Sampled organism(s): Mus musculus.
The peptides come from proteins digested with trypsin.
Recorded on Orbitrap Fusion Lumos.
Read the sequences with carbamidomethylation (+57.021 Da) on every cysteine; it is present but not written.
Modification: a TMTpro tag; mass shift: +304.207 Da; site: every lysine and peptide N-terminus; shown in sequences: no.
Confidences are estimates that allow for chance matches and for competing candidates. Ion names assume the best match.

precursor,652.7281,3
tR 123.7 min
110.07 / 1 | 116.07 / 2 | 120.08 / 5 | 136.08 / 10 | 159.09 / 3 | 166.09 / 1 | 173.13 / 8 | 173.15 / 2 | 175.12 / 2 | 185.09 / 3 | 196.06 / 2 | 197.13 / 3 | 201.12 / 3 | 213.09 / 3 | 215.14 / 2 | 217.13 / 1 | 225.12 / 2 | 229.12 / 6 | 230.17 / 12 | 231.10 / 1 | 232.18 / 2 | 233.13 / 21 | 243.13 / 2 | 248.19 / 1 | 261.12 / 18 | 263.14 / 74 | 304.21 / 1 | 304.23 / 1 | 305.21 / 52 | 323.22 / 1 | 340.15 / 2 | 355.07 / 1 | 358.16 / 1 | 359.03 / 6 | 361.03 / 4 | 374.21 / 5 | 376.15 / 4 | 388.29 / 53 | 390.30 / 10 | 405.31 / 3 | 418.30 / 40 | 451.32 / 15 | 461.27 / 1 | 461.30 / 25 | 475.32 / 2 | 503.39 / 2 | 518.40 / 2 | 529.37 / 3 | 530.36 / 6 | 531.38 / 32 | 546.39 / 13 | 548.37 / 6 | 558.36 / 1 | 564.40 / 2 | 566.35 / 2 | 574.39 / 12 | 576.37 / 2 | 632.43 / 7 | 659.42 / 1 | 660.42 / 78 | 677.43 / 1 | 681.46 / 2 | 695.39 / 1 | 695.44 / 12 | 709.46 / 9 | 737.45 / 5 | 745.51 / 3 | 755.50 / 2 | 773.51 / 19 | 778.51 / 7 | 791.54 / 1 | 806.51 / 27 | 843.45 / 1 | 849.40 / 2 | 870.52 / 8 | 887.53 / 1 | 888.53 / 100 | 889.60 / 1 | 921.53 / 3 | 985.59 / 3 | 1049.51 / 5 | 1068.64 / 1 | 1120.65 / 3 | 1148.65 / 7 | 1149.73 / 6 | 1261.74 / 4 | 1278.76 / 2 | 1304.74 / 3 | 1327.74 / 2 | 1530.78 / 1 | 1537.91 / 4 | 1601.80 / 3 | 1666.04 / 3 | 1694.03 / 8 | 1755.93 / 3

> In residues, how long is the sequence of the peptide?
It has 11 residues.

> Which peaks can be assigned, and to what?
120.08 [imm(F)]; 136.08 [imm(Y)]; 166.09 [y1+]; 185.09 [int(DP-CO)]; 201.12 [int(ID-CO)]; 213.09 [int(DP)]; 215.14 [int(LE-CO)]; 225.12 [int(LE-H2O)]; 229.12 [int(ID)]; 233.13 [int(PY-CO)]; 243.13 [int(LE)]; 261.12 [int(PY)]; 263.14 [y2+]; 305.21 [cleaved tag]; 340.15 [int(EID-H2O)]; 358.16 [int(EID)]; 374.21 [int(PYL)]; 376.15 [int(DPY)]; 390.30 [a1+]; 418.30 [b1+]; 503.39 [a2+]; 518.40 [int(LK-CO)]; 530.36 [int(KP)]; 531.38 [b2+]; 546.39 [int(LK)]; 632.43 [a3+]; 660.42 [b3+]; 677.43 [y3-H2O+]; 695.44 [y3+]; 709.46 [int(YLK)]; 745.51 [a4+]; 755.50 [b4-H2O+]; 773.51 [b4+]; 806.51 [int(PYLK)]; 870.52 [b5-H2O+]; 887.53 [b10-NH3++]; 888.53 [b5+]; 985.59 [b6+]; 1068.64 [y6+]; 1120.65 [a7+]; 1148.65 [b7+]; 1261.74 [b8+]; 1666.04 [a9+]; 1694.03 [b9+]

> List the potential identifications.
  LLEIDPYLKPF (prob. 99%)

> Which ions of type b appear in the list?
b1, b2, b3, b4, b5, b6, b7, b8 and b9.

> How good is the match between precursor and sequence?
The m/z should be 652.7282 in theory, so the error is -0.2 ppm.

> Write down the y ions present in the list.
y1, y2, y3 and y6.